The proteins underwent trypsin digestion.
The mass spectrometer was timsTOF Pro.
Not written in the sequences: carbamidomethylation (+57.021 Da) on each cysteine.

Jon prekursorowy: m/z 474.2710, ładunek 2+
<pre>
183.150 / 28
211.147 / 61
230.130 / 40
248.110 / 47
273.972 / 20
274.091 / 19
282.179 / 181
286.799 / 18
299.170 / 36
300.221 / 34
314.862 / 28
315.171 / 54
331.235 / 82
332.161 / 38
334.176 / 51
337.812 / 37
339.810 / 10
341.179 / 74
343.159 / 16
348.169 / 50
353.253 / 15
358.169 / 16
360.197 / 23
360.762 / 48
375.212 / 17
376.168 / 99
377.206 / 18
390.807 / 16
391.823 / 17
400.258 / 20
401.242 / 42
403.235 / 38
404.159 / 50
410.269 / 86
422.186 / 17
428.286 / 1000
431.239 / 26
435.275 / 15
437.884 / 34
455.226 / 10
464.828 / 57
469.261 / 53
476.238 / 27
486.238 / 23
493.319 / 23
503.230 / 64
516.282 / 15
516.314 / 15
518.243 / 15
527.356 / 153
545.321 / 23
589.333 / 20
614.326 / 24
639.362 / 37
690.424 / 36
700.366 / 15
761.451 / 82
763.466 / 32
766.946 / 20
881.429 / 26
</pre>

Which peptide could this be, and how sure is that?
WAYVPIAK [high, 99%]

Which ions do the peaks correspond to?
m/z 230.130: a2
m/z 331.235: y3
m/z 334.176: internal AYV
m/z 428.286: y4
m/z 527.356: y5
m/z 690.424: y6
m/z 761.451: y7

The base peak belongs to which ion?
The ion y4 gives the peak at m/z 428.286; it corresponds to the last 4 residues (PIAK), charge 1+.

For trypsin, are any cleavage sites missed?
Missed cleavages: none.

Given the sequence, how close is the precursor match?
theoretical_mz=474.2711; error=-0.2 ppm.

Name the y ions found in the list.
y3, y4, y5, y6 and y7.